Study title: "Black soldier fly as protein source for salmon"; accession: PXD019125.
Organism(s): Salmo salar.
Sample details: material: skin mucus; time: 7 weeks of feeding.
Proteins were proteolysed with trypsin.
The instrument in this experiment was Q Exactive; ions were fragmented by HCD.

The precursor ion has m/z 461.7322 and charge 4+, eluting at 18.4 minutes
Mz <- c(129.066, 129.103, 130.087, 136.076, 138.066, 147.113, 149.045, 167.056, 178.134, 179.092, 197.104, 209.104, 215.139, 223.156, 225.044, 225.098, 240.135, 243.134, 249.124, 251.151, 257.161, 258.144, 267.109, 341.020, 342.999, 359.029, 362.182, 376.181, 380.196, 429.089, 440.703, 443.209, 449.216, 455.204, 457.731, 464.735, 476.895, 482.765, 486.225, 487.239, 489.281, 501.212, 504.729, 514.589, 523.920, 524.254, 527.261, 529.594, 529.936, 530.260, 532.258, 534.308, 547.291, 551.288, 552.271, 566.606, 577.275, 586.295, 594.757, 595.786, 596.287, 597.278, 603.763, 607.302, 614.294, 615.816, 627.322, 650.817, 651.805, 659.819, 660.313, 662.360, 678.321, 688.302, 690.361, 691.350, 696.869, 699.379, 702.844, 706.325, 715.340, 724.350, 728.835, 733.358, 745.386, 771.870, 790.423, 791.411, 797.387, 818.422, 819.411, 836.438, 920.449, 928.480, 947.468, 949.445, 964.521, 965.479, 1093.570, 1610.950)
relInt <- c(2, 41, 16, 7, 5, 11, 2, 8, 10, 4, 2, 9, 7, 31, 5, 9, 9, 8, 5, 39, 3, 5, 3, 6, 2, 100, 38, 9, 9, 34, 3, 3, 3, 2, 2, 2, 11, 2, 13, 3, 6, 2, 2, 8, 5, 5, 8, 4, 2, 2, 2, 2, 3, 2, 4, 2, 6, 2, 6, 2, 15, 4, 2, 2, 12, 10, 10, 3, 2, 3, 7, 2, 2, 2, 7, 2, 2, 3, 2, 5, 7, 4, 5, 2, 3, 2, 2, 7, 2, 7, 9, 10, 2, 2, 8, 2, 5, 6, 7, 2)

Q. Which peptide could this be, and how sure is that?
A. HLEFSHEQYRELQK, probability 99%

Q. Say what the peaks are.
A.
129.103: y1-18
130.087: y1-17
136.076: imm Y
147.113: y1
223.156: a2
251.151: b2
257.161: y2-18
258.144: y2-17
362.182: b3-18
376.181: b6^2+
380.196: b3
440.703: b7^2+
443.209: b10^3+
449.216: int(YRE)
482.765: y7^2+
486.225: b11^3+
501.212: int(EFSH)
504.729: b8^2+
523.920: b12^3+
524.254: b12^3+ iso1
527.261: b4
547.291: y8^2+
566.606: b13^3+
577.275: int(EQYR)
586.295: a5
596.287: b5-18
607.302: y9-17^2+
614.294: b5
615.816: y9^2+
650.817: y10-17^2+
724.350: y11-17^2+
728.835: b11^2+
797.387: y12^2+
964.521: y7
1093.570: y8